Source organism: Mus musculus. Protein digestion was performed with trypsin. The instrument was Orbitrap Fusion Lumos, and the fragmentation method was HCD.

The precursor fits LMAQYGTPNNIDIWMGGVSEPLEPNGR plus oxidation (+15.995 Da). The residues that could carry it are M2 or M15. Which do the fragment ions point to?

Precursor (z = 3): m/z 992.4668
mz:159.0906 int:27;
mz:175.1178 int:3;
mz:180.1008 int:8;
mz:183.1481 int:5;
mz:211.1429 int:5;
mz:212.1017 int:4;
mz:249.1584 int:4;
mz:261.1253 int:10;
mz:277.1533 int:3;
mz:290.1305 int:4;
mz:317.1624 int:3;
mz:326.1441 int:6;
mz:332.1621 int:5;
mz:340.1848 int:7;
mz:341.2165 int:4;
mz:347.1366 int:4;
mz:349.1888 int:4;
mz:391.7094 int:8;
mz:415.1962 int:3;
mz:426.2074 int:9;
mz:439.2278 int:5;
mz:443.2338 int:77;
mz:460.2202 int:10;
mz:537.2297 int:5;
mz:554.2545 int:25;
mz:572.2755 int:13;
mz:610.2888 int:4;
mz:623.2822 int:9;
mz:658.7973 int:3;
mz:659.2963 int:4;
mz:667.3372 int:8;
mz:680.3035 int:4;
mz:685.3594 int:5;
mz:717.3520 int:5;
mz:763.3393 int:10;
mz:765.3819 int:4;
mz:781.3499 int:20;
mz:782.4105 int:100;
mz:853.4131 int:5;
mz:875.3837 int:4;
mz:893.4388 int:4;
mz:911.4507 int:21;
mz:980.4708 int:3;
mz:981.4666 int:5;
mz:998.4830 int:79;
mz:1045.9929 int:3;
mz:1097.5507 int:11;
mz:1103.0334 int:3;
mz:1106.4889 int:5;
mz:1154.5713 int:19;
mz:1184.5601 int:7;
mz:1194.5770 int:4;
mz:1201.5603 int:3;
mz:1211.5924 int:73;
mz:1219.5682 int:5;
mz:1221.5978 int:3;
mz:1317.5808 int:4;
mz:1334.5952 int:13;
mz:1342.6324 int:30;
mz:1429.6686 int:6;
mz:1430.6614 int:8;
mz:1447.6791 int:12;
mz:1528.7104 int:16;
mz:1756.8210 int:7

Putting the modification on M2 matches b7 at 781.3499, y13 at 1342.6324 and y14 at 1528.7104; putting it on M15 does not. LM[+15.9949]AQYGTPNNIDIWMGGVSEPLEPNGR, with M2 as the site.

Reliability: confident
Fragment matches:
175.1178,y1
443.2338,y4
572.2755,y5
685.3594,y6
782.4105,y7
391.7094,y7²⁺
911.4507,y8
998.4830,y9
1097.5507,y10
1154.5713,y11
1211.5924,y12
1342.6324,y13
1528.7104,y14
1756.8210,y16
261.1253,b2
332.1621,b3
460.2202,b4
623.2822,b5
680.3035,b6
781.3499,b7
1106.4889,b10
1219.5682,b11
1334.5952,b12
1447.6791,b13
426.2074,y4-NH3
765.3819,y7-NH3
893.4388,y8-H2O
980.4708,y9-H2O
981.4666,y9-NH3
1194.5770,y12-NH3
717.3520,b7-CH4SO
763.3393,b7-H2O
1201.5603,b11-H2O
1317.5808,b12-NH3
1429.6686,b13-H2O
1430.6614,b13-NH3
183.1481,int PL-CO
211.1429,int PL
212.1017,int PN
326.1441,int PNN
340.1848,int EPL
347.1366,int M[+15.9949]AQ
415.1962,int DIW
439.2278,int PNNI
554.2545,int PNNID
667.3372,int PNNIDI
159.0906,imm W